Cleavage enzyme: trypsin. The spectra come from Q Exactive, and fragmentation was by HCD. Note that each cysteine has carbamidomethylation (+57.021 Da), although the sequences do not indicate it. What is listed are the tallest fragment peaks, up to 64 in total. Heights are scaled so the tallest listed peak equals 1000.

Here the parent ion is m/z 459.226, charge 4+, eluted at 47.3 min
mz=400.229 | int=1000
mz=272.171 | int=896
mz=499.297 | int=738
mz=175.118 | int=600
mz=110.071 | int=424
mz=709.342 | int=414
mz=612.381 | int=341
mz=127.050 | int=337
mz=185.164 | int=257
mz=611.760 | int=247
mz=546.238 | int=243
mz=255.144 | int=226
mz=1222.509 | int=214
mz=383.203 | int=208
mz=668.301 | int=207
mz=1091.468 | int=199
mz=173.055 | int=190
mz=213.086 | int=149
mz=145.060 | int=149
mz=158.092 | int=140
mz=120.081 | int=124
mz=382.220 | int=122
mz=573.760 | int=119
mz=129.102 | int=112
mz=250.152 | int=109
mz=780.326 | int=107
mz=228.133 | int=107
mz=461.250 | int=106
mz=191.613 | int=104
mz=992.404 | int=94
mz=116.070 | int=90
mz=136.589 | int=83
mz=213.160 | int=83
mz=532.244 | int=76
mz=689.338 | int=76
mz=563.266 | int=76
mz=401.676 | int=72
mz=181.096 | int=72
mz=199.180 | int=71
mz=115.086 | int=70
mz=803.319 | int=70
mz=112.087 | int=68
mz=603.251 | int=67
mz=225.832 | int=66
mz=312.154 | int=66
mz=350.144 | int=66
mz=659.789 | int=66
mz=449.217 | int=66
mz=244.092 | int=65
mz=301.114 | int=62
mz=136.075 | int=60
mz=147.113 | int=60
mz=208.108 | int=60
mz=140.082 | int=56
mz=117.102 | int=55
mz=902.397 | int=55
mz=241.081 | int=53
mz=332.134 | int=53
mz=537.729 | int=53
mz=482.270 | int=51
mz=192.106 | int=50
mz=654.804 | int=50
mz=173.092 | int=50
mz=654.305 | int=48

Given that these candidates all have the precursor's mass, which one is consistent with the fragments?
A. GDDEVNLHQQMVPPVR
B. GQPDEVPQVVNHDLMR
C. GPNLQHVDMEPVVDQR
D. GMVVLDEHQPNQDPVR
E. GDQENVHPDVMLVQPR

Option E, GDQENVHPDVMLVQPR. Number of matched b and y ions: 2 for A, 1 for B, 1 for C, 1 for D and 16 for E.

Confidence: 99%
Peak identities: 175.118 is y1 +R; 272.171 is y2 +P; 136.589 is y2^2; 400.229 is y3 +Q; 499.297 is y4 +V; 250.152 is y4^2; 612.381 is y5 +L; 173.055 is b2 +GD; 301.114 is b3 +Q; 780.326 is b7; 992.404 is b9 +PD; 1091.468 is b10 +V; 546.238 is b10^2; 1222.509 is b11 +M; 611.760 is b11^2; 668.301 is b12^2 +L; 158.092 is y1-NH3; 255.144 is y2-NH3; 382.220 is y3-H2O; 383.203 is y3-NH3; 192.106 is y3-NH3^2; 482.270 is y4-NH3; 537.729 is b10-NH3^2; 603.251 is b11-NH3^2; 659.789 is b12-NH3^2; 145.060 is a2; 185.164 is internal LV-CO; 213.086 is internal PD; 213.160 is internal LV; 228.133 is internal VQ; 244.092 is internal DQ; 312.154 is internal PDV; 350.144 is internal HPD; 110.071 is immonium H; 112.087 is immonium R-NH3